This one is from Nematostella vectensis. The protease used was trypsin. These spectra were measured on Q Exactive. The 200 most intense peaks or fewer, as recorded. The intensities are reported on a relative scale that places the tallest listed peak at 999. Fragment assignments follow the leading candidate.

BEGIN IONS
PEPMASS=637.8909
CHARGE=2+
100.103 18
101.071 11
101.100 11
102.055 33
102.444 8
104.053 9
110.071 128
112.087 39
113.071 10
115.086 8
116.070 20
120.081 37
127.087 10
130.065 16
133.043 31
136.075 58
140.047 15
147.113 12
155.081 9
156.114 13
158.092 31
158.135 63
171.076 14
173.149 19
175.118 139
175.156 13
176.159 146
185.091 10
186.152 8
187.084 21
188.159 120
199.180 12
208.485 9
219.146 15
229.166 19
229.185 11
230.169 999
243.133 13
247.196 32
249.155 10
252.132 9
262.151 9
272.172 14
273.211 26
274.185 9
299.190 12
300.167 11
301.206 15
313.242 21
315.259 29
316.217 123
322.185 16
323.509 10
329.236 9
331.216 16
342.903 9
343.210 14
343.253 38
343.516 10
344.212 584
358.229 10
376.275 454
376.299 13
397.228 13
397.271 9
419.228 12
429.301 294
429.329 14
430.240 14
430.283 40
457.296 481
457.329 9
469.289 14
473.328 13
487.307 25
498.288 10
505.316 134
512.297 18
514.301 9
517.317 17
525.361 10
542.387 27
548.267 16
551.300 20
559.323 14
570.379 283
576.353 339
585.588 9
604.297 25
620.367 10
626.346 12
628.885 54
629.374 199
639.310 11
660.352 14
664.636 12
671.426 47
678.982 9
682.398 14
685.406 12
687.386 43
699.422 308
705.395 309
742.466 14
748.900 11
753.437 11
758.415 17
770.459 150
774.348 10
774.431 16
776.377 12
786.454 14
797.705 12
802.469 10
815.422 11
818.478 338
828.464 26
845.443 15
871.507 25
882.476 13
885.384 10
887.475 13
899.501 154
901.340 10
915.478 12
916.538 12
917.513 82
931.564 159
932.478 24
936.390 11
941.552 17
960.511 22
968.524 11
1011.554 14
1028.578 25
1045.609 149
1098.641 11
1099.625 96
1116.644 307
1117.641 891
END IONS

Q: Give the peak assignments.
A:
m/z 376.275: y_1+ +K(+229.16)
m/z 505.316: y_2+ +E
m/z 576.353: y_3+ +A
m/z 705.395: y_4+ +E
m/z 818.478: y_5+ +I
m/z 931.564: y_6+ +I
m/z 344.212: b_1+ +(+229.16)-N
m/z 457.296: b_2+ +I
m/z 570.379: b_3+ +I
m/z 699.422: b_4+ +E
m/z 770.459: b_5+ +A
m/z 899.501: b_6+ +E
m/z 487.307: y_2-H2O+
m/z 559.323: y_3-NH3+
m/z 687.386: y_4-H2O+
m/z 682.398: b_4-NH3+
m/z 753.437: b_5-NH3+
m/z 882.476: b_6-NH3+
m/z 316.217: a_1+
m/z 429.301: a_2+
m/z 542.387: a_3+
m/z 671.426: a_4+
m/z 742.466: a_5+
m/z 871.507: a_6+
m/z 628.885: precursor-H2O++
m/z 629.374: precursor-NH3++
m/z 243.133: int. IE
m/z 102.055: E immonium
m/z 230.169: intact tag

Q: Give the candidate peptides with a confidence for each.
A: (+229.16)-NIIEAEK(+229.16) (prob. 99%)

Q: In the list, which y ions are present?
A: y1, y2, y3, y4, y5 and y6.

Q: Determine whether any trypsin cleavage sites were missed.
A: Count: 0.

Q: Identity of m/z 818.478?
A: mz=818.478; ion=y_5+; description=the last 5 residues (IEAEK), charge 1+

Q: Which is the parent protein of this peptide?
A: Plus3 domain-containing protein (NEMVEDRAFT_v1g96339, A7RWY6), residues 397 to 403.